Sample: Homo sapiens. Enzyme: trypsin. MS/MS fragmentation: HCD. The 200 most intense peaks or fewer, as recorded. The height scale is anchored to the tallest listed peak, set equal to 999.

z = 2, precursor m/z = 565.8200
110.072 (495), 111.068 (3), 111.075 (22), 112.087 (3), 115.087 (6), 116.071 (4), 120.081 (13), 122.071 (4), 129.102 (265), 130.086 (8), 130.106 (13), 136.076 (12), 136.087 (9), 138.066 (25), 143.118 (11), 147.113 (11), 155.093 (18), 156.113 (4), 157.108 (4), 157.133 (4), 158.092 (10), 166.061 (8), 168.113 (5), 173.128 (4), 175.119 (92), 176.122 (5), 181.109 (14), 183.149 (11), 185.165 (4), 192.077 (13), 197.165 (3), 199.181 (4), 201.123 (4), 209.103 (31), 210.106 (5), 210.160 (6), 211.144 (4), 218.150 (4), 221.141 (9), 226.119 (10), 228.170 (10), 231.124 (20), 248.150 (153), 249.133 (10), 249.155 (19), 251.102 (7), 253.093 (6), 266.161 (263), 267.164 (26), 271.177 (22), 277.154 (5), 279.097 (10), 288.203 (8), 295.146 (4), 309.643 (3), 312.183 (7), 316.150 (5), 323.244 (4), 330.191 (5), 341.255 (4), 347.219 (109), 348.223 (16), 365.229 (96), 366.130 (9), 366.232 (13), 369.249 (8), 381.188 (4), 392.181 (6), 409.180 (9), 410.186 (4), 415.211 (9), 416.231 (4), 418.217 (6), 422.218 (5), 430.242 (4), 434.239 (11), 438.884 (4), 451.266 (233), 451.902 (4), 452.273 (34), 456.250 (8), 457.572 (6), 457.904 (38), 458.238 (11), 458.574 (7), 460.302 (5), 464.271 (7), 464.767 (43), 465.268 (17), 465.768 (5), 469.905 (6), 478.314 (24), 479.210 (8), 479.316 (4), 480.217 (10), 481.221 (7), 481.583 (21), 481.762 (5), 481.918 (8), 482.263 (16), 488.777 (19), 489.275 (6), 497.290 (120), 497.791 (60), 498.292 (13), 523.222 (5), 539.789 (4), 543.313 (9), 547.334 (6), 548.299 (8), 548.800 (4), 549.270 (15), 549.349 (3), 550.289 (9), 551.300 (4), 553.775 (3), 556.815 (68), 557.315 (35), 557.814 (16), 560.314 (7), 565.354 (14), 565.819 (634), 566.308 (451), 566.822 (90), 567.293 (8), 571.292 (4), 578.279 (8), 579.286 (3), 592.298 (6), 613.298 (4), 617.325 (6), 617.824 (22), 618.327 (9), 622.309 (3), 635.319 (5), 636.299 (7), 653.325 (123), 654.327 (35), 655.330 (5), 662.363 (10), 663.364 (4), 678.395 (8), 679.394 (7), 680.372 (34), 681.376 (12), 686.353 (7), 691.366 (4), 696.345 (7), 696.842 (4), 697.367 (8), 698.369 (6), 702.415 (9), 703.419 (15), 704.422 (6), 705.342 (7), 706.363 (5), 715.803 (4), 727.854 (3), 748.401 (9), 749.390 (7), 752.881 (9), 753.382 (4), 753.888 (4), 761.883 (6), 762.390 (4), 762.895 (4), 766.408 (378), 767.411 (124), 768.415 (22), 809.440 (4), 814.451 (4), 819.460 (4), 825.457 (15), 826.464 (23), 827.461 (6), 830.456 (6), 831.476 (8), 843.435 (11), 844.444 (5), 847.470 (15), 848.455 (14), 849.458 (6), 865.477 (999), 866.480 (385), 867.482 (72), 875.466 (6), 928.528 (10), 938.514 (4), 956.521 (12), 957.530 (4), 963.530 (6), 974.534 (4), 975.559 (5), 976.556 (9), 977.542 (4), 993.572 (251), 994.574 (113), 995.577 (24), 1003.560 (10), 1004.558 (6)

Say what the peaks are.
865.477	y7
565.819	p²⁺
110.072	Imm-H
866.480	y7 13C
766.408	y6
266.161	b2
993.572	y8
451.266	y3
248.150	b2-H2O
767.411	y6 13C
653.325	y5
497.290	y8²⁺
994.574	y8 13C
347.219	b3-H2O
365.229	b3
175.119	y1
867.482	y7 13C2
556.815	p-H2O²⁺
497.791	y8²⁺ 13C
557.315	p-H2O²⁺ 13C
654.327	y5 13C
452.273	y3 13C
680.372	b6
267.164	b2 13C
478.314	b4
995.577	y8 13C2
111.075	Imm-H 13C
271.177	y2-NH3
768.415	y6 13C2
249.155	b2-H2O 13C
488.777	y8-NH3²⁺
348.223	b3-H2O 13C
557.814	p-H2O²⁺ 13C2
549.270	y4-NH3
847.470	y7-H2O
848.455	y7-NH3
498.292	y8²⁺ 13C2
366.232	b3 13C
956.521	b8
681.376	b6 13C
136.076	Imm-Y
843.435	b7
434.239	y3-NH3
279.097	int DY
158.092	y1-NH3
662.363	b6-H2O
249.133	b2-NH3
228.170	int KV
928.528	a8
366.130	int SDY
748.401	y6-H2O
288.203	y2
479.210	int LSDY
251.102	int DY-CO
636.299	y5-NH3
749.390	y6-NH3
392.181	int DYL
547.334	b5-H2O
489.275	y8-NH3²⁺ 13C
849.458	y7-NH3 13C
655.330	y5 13C2
975.559	y8-H2O
277.154	int YL
635.319	y5-H2O
316.150	int LSD
844.444	b7 13C
422.218	b7²⁺
460.302	b4-H2O
176.122	y1 13C
201.123	int LS
341.255	int KVL
957.530	b8 13C
938.514	b8-H2O
663.364	b6-H2O 13C
173.128	int LS-CO
479.316	b4 13C
157.108	y1-H2O
112.087	Imm-R-NH3

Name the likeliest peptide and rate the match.
HKVLSDYLR
ID confidence: high